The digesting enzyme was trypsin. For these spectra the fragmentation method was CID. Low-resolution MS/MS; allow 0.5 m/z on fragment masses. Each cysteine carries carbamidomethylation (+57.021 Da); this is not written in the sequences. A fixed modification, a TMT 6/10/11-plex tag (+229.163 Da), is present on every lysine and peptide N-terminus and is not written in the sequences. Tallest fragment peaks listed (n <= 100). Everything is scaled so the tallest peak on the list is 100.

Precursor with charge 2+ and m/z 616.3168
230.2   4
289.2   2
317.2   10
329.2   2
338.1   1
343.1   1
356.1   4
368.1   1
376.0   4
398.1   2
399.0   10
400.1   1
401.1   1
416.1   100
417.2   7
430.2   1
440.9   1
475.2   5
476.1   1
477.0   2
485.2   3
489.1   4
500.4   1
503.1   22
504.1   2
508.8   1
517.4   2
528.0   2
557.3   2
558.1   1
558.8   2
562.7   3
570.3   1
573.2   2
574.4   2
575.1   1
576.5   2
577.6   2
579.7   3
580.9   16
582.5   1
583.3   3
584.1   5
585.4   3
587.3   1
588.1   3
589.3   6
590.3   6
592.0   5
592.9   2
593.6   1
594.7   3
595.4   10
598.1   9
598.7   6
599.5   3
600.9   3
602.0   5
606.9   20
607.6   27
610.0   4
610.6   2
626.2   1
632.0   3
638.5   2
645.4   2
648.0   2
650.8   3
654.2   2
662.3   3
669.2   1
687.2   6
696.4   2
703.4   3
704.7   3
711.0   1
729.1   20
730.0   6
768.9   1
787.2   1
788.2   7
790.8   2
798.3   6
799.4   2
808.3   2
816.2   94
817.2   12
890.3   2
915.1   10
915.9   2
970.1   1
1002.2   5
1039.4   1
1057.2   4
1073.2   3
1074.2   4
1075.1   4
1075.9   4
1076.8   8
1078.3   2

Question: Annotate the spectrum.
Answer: 416.1 -> y4, 729.1 -> y7, 915.1 -> y8, 317.2 -> b1, 503.1 -> b2, 687.2 -> b4, 816.2 -> b5, 398.1 -> y4-H2O, 399.0 -> y4-NH3, 485.2 -> b2-H2O, 798.3 -> b5-H2O, 475.2 -> a2, 606.9 -> precursor-H2O 2+, 400.1 -> y4-NH3 iso1, 417.2 -> y4 iso1, 504.1 -> b2 iso1, 730.0 -> y7 iso1, 799.4 -> b5-H2O iso1, 817.2 -> b5 iso1, 915.9 -> y8 iso1

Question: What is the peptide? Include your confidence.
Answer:
1. SWPSEPGSR (0.99)

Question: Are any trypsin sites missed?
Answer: No.